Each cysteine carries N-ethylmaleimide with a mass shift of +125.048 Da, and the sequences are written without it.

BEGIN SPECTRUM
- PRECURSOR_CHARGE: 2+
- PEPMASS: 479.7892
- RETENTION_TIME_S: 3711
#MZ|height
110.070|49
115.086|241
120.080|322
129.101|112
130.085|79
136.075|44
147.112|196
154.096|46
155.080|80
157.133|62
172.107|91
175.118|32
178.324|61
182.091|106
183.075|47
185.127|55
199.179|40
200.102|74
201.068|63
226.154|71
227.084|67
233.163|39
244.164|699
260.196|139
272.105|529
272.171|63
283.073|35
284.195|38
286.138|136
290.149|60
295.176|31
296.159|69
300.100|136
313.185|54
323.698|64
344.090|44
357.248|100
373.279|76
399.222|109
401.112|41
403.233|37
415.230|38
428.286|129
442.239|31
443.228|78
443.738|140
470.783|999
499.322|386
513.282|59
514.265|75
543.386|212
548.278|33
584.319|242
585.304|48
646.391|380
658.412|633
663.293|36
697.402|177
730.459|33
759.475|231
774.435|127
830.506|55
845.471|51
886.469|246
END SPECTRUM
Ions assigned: 147.112 y1; 244.164 y2; 357.248 y3; 428.286 y4; 499.322 y5; 646.391 y6; 323.698 y6^2; 759.475 y7; 830.506 y8; 200.102 b2; 313.185 b3; 129.101 y1-18; 130.085 y1-17; 226.154 y2-18; 182.091 b2-18; 183.075 b2-17; 295.176 b3-18; 296.159 b3-17; 442.239 b4-18; 443.228 b4-17; 513.282 b5-18; 514.265 b5-17; 584.319 b6-18; 585.304 b6-17; 697.402 b7-18; 172.107 a2; 470.783 prec-18^2; 157.133 internal-AL-28; 185.127 internal-AL; 290.149 internal-FAA; 403.233 internal-ALFA; 120.080 imm(F)
Candidates: {"QALFAALPK": 0.99}
Modifications: none
Elemental formula: C46H75N11O11
Precursor error: -0.9 ppm
Peptide ends: one end was not made by the enzyme
Order not shown by the fragments: none

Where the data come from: The study's record names Yarrowia lipolytica and Rhodotorula toruloides. Experimental condition: strain: IFO0880; material: cells; method: label-free data-dependent acquisition, Orbitrap Fusion Lumos. Protease used: trypsin. Fragmentation method: HCD.